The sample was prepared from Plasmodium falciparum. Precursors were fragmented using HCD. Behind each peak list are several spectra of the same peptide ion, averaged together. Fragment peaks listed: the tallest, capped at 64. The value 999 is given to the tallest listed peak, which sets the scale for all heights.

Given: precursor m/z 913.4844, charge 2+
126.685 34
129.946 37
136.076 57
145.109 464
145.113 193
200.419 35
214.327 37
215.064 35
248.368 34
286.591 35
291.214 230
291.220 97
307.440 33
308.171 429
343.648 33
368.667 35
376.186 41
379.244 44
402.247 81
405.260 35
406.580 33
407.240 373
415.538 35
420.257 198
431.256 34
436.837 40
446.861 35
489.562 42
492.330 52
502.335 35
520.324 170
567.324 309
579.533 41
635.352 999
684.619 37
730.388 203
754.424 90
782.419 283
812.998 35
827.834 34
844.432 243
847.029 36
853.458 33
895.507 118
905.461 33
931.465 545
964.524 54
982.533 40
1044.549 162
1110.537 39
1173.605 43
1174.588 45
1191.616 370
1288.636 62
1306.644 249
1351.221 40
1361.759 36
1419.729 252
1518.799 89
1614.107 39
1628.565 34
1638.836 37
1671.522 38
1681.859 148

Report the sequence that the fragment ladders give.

Converting the precursor at m/z 913.4844 (2+) to neutral mass gives 1824.954 Da.

For the y series, read from the C-terminus and start from water plus a proton (19.018):
y1 291.214: +272.196 = K(+144.10)
y2 420.257: +129.043 = E
y3 567.324: +147.067 = F
y4 730.388: +163.064 = Y
y5 844.432: +114.044 = N
y6 931.465: +87.033 = S
y7 1044.549: +113.084 = L/I
y8 1191.616: +147.067 = F
y9 1306.644: +115.028 = D
y10 1419.729: +113.085 = L/I
y11 1518.799: +99.070 = V
From the final y ion to the full peptide (MH+): 307.16 = Y with the terminal +144.10

Reading the b ions from the N-terminus, with a proton (1.007) as the start:
b1 308.171: +307.164 = Y with the terminal +144.10
b2 407.240: +99.069 = V
b3 520.324: +113.084 = L/I
b4 635.352: +115.028 = D
b5 782.419: +147.067 = F
b6 895.507: +113.088 = L/I
b7 982.533: +87.026 = S

For the matched peptide, [+144.1021]-YVLDFLSNYFEK[+144.1021], the calculated mass is 1824.954 Da. The masses do not tell L from I, so that choice is not read from the ladders.

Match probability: 99%
Marked peaks:
635.352	b4
931.465	y6
145.109	intact tag
308.171	b1
407.240	b2
1191.616	y8
567.324	y3
782.419	b5
1419.729	y10
1306.644	y9
844.432	y5
291.214	y1
730.388	y4
420.257	y2
520.324	b3
1044.549	y7
895.507	b6
754.424	a5
1518.799	y11
402.247	y2-H2O
1288.636	y9-H2O
136.076	immonium Y
964.524	b7-H2O
492.330	a3
1174.588	y8-NH3
379.244	a2
1173.605	y8-H2O
376.186	internal-LDF
982.533	b7